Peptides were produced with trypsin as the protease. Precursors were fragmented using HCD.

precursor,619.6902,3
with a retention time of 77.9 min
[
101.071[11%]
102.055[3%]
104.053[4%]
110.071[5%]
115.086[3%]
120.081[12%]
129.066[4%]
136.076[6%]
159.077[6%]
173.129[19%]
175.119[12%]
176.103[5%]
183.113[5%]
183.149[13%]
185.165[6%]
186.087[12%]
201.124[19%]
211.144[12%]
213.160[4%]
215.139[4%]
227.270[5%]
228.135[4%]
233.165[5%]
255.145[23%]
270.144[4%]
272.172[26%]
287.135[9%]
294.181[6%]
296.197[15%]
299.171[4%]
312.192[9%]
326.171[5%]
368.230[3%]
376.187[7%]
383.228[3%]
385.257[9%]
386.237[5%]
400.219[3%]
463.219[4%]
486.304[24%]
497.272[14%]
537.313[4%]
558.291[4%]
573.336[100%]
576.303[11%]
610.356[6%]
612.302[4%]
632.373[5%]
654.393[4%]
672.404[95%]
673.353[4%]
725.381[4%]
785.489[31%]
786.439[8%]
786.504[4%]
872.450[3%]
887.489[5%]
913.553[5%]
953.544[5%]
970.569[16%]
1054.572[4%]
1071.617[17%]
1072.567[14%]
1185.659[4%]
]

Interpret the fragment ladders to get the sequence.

The 3+ precursor ion, m/z 619.6902, has neutral mass 1856.049 Da.

y ladder, starting at 19.018 for water plus a proton, read from the C-terminus:
y1 175.119: +156.101 = R
y2 272.172: +97.053 = P
y3 385.257: +113.085 = L/I
y4 486.304: +101.047 = T
y5 573.336: +87.032 = S
y6 672.404: +99.068 = V
y7 785.489: +113.085 = L/I
y8 913.553: +128.064 = Q
y9 970.569: +57.016 = G
y10 1071.617: +101.048 = T
From the last y ion up to MH+: 785.44 = an unread stretch

b series, read from the N-terminus, beginning at a proton (1.007):
b2 201.124: +200.117 = possibly L/I + S, or T + V (order not shown)
b ion 576.303: +375.179 = an unread stretch
b ion 673.353: +97.050 = P
b ion 786.439: +113.086 = L/I
b ion 887.489: +101.050 = T
b ion 1072.567: +185.078 = possibly A + N, or G + Q (order not shown)
b ion 1185.659: +113.092 = L/I

From these steps alone: [gap 200.117][gap 375.179]PLTGQLVSTLPR. L is written for L/I.

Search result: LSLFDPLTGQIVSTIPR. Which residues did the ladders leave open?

200.117: LS, 200.116 by calculation
375.179: LFD, 375.179 by calculation
Whole peptide: calculated 1856.041 Da, measured 1856.049.

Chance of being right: 99%
Labelled peaks: 101.071 -> imm(Q), 120.081 -> imm(F), 159.077 -> internal-TG, 173.129 -> a2, 175.119 -> y1, 183.113 -> b2-H2O, 183.149 -> internal-PL-CO, 185.165 -> internal-IV-CO, 186.087 -> internal-GQ, 201.124 -> b2, 211.144 -> internal-PL, 213.160 -> internal-IV, 215.139 -> internal-LT, 255.145 -> y2-NH3, 272.172 -> y2, 287.135 -> internal-TGQ, 294.181 -> internal-PLT-H2O, 296.197 -> b3-H2O, 299.171 -> internal-GQI, 312.192 -> internal-PLT, 326.171 -> internal-DPL, 368.230 -> y3-NH3, 376.187 -> internal-LFD, 385.257 -> y3, 400.219 -> internal-LTGQ, 463.219 -> internal-SLFD, 486.304 -> y4, 497.272 -> internal-PLTGQ, 558.291 -> b5-H2O, 573.336 -> y5, 576.303 -> b5, 610.356 -> internal-PLTGQI, 632.373 -> y12-H2O^2, 654.393 -> y6-H2O, 672.404 -> y6, 673.353 -> b6, 785.489 -> y7, 786.439 -> b7, 887.489 -> b8, 913.553 -> y8, 953.544 -> y9-NH3, 970.569 -> y9, 1071.617 -> y10, 1072.567 -> b10, 1185.659 -> b11